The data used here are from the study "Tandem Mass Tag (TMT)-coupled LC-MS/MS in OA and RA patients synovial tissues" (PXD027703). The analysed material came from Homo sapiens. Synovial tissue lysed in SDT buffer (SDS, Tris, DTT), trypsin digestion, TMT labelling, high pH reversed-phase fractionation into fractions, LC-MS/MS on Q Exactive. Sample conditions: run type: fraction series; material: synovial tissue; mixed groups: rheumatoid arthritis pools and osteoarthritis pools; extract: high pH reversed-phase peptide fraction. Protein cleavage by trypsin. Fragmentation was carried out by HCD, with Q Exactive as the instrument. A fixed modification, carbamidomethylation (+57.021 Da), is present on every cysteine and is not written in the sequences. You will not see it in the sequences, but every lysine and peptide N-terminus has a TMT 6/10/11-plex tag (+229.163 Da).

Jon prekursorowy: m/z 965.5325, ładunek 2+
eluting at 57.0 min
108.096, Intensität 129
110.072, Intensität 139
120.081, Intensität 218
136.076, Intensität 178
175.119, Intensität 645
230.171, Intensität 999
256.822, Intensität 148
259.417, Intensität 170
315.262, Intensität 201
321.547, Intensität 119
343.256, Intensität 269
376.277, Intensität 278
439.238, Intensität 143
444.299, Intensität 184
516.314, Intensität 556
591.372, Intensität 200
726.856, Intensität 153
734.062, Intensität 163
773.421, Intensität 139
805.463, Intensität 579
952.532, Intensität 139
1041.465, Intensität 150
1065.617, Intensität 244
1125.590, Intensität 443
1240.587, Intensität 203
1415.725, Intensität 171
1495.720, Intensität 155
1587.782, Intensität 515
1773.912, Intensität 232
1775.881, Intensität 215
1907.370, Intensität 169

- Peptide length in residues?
  14 amino acid residues.

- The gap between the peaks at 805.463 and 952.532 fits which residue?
  A gap of 147.069 fits phenylalanine (F), residue mass 147.068.

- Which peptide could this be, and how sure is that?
  ITFVDFIAYDVLER (0.99)

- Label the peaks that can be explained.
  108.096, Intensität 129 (unassigned)
110.072, Intensität 139 (unassigned)
120.081, Intensität 218 (imm(F))
136.076, Intensität 178 (imm(Y))
175.119, Intensität 645 (y1)
230.171, Intensität 999 (whole tag)
256.822, Intensität 148 (unassigned)
259.417, Intensität 170 (unassigned)
315.262, Intensität 201 (a1)
321.547, Intensität 119 (unassigned)
343.256, Intensität 269 (b1)
376.277, Intensität 278 (unassigned)
439.238, Intensität 143 (unassigned)
444.299, Intensität 184 (b2)
516.314, Intensität 556 (y4)
591.372, Intensität 200 (b3)
726.856, Intensität 153 (unassigned)
734.062, Intensität 163 (unassigned)
773.421, Intensität 139 (unassigned)
805.463, Intensität 579 (b5)
952.532, Intensität 139 (b6)
1041.465, Intensität 150 (unassigned)
1065.617, Intensität 244 (b7)
1125.590, Intensität 443 (y9)
1240.587, Intensität 203 (unassigned)
1415.725, Intensität 171 (unassigned)
1495.720, Intensität 155 (unassigned)
1587.782, Intensität 515 (y13)
1773.912, Intensität 232 (unassigned)
1775.881, Intensität 215 (unassigned)
1907.370, Intensität 169 (unassigned)

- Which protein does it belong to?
  Glutathione S-transferase Mu 2 (GSTM2, P28161), residues 153 to 166.

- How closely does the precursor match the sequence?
  With a calculated m/z of 965.5298, the error comes to +2.8 ppm.